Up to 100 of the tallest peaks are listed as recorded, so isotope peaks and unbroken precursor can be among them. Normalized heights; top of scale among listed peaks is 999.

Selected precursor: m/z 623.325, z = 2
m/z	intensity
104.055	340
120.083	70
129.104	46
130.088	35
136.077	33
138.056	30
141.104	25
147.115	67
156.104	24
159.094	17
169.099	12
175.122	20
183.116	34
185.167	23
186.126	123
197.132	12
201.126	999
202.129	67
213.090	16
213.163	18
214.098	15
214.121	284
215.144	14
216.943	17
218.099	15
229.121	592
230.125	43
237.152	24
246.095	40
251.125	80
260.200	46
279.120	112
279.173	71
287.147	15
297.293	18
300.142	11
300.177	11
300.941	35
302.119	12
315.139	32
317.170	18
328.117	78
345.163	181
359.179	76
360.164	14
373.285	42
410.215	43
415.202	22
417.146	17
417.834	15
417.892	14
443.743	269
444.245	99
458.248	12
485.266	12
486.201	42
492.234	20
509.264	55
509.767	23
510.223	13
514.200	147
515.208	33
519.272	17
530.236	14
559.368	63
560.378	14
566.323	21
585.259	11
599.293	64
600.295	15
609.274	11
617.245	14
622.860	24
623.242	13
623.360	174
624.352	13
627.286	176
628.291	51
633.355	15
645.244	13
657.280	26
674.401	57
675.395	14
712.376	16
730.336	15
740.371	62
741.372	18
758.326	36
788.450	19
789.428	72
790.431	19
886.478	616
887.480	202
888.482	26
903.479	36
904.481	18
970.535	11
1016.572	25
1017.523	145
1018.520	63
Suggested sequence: DIMPDDWIIK, 90%
Modifications: none | Explained intensity: 67% | Cleavages seen: 8 of 9 | Stretches of unproven order: D1-I2
Assigned peaks:
* 104.055 = imm. M
* 129.104 = y1-H2O
* 130.088 = y1-NH3
* 147.115 = y1
* 159.094 = imm. W
* 201.126 = a2
* 202.129 = a2 iso1
* 213.090 = PD internal
* 229.121 = b2
* 230.125 = b2 iso1
* 260.200 = y2
* 300.177 = WI internal
* 302.119 = DW internal
* 328.117 = PDD internal
* 360.164 = b3
* 373.285 = y3
* 415.202 = DWI internal
* 417.146 = DDW internal
* 443.743 = y7²⁺
* 444.245 = y7²⁺ iso1
* 509.264 = y8²⁺
* 509.767 = y8²⁺ iso1
* 514.200 = PDDW internal
* 515.208 = PDDW internal iso1
* 559.368 = y4
* 627.286 = PDDWI internal
* 628.291 = PDDWI internal iso1
* 674.401 = y5
* 740.371 = PDDWII internal
* 741.372 = PDDWII internal iso1
* 789.428 = y6
* 790.431 = y6 iso1
* 886.478 = y7
* 887.480 = y7 iso1
* 888.482 = y7 iso2
* 1017.523 = y8
* 1018.520 = y8 iso1

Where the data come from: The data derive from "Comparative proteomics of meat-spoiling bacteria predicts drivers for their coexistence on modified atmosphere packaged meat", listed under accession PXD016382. Experimental condition: material: bacterial cells; medium: meat simulation medium; time: exponential growth phase. The protein sample was treated with trypsin for digestion. Run on Q Exactive HF-X, fragmented with HCD.